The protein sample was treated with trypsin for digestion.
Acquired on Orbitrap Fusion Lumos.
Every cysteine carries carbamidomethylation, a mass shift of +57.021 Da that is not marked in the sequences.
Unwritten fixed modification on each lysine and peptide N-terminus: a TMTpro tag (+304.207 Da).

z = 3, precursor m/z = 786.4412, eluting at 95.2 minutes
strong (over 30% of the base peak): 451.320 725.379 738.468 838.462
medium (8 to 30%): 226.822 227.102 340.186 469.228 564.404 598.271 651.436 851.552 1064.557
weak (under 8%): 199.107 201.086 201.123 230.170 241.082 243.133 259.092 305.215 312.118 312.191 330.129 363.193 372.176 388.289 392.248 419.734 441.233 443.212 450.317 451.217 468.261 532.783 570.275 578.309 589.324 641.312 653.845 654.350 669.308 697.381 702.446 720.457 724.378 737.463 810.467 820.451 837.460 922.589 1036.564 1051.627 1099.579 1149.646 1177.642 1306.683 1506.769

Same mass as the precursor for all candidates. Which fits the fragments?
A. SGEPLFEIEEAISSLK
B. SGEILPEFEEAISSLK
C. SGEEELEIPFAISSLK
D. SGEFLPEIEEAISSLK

Candidate D. Compare the matched b and y ions: 13 for A, 12 for B, 9 for C and 15 for D.

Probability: 99%
Matched peaks: int(PE-28) = 199.107 | int(EA) = 201.086 | int(IS) = 201.123 | int(PE) = 227.102 | int(EE-18) = 241.082 | int(EI) = 243.133 | int(EE) = 259.092 | intact tag = 305.215 | int(EEA-18) = 312.118 | int(EEA) = 330.129 | int(LPE) = 340.186 | int(EIE) = 372.176 | b1 = 392.248 | int(IEEA) = 443.212 | y1 = 451.320 | int(PEIE) = 469.228 | y2 = 564.404 | b3 = 578.309 | int(PEIEE) = 598.271 | y3 = 651.436 | int(PEIEEA) = 669.308 | a4 = 697.381 | y4-18 = 720.457 | b4 = 725.379 | y4 = 738.468 | a5 = 810.467 | b5-18 = 820.451 | b5 = 838.462 | y5 = 851.552 | y6 = 922.589 | a7 = 1036.564 | y7 = 1051.627 | b7 = 1064.557 | a8 = 1149.646 | b8 = 1177.642 | b9 = 1306.683 | b11 = 1506.769